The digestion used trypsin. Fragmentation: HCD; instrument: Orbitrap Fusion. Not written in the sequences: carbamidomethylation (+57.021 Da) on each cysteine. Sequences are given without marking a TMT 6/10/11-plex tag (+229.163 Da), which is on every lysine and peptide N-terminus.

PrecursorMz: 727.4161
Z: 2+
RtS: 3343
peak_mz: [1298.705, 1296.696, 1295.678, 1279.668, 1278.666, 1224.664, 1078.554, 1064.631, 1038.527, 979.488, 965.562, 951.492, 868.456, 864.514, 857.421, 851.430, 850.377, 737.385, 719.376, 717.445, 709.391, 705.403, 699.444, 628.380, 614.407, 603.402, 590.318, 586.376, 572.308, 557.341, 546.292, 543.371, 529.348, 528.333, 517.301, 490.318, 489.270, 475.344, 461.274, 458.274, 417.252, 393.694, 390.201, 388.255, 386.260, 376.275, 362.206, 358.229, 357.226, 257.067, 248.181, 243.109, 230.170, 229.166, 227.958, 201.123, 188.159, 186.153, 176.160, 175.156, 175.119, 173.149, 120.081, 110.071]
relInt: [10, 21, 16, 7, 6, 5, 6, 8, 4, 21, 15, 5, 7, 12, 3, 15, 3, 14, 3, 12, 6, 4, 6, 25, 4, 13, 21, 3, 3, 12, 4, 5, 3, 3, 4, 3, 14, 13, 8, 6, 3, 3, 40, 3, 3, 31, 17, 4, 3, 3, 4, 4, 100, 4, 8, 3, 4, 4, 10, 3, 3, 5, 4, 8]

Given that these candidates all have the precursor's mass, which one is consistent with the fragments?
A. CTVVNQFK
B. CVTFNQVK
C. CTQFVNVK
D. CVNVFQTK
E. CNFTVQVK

Answer: B (CVTFNQVK).

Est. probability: 99%
Fragment ions: imm. F (120.081) | VT internal (201.123) | whole tag (230.170) | NQ internal (243.109) | a1 (362.206) | y1 (376.275) | b1 (390.201) | a2 (461.274) | y2 (475.344) | b2 (489.270) | b3-18 (572.308) | y3-17 (586.376) | b3 (590.318) | y3 (603.402) | a4 (709.391) | y4 (717.445) | b4-18 (719.376) | b4 (737.385) | b5 (851.430) | y5 (864.514) | a6 (951.492) | y6 (965.562) | b6 (979.488) | y7 (1064.631) | b7 (1078.554)